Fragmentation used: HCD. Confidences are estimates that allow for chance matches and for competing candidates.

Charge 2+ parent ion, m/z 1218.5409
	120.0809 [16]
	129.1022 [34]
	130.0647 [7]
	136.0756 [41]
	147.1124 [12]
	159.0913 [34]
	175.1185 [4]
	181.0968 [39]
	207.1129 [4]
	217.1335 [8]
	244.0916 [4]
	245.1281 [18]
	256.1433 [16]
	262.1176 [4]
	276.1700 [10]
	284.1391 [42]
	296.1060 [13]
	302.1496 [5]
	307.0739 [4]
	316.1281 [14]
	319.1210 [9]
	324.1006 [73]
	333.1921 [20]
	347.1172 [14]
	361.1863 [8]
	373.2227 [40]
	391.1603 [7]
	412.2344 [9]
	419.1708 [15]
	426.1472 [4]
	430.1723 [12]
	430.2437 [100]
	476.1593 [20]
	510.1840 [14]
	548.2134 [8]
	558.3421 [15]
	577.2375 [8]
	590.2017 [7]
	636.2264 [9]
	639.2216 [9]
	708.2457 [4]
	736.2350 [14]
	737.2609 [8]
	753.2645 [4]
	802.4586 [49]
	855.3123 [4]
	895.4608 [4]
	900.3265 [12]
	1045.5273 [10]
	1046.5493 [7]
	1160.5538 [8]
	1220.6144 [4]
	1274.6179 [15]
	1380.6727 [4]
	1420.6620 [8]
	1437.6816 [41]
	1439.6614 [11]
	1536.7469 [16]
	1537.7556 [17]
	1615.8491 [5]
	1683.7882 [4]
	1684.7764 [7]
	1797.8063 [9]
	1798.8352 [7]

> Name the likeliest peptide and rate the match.
YC[Carbamidomethyl]WENFVYNDNEPFKPWK [firm]

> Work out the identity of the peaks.
430.2437: y3 | 324.1006: b2 | 802.4586: y6 | 284.1391: internal-PW | 1437.6816: y11 | 136.0756: imm(Y) | 373.2227: internal-PFK | 129.1022: y1-H2O | 159.0913: imm(W) | 333.1921: y2 | 476.1593: internal-C[Carbamidomethyl]WE | 245.1281: internal-PF | 1537.7556: y12 13C | 256.1433: internal-PW-CO | 120.0809: imm(F) | 1536.7469: y12 | 558.3421: y4 | 1274.6179: y10 | 316.1281: internal-WE | 736.2350: b5-NH3 | 510.1840: b3 | 347.1172: internal-C[Carbamidomethyl]W | 296.1060: a2 | 430.1723: internal-WEN | 900.3265: b6 | 147.1124: y1 | 1045.5273: y8 | 276.1700: internal-FK | 412.2344: y3-H2O | 319.1210: internal-C[Carbamidomethyl]W-CO | 639.2216: b4 | 1160.5538: y9 | 217.1335: internal-PF-CO | 577.2375: internal-WENF | 361.1863: internal-NFV | 1420.6620: y11-NH3 | 590.2017: internal-C[Carbamidomethyl]WEN | 391.1603: internal-ENF | 1683.7882: y13 | 262.1176: internal-NF | 753.2645: b5 | 244.0916: internal-EN

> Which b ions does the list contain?
b2, b3, b4, b5 and b6.

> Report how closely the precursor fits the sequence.
With a calculated m/z of 1218.5413, the error comes to -0.4 ppm.

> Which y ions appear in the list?
y1, y2, y3, y4, y6, y8, y9, y10, y11, y12 and y13.

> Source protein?
DNA dC->dU-editing enzyme APOBEC-3C (APOBEC3C, Q9NRW3), residues 155 to 172.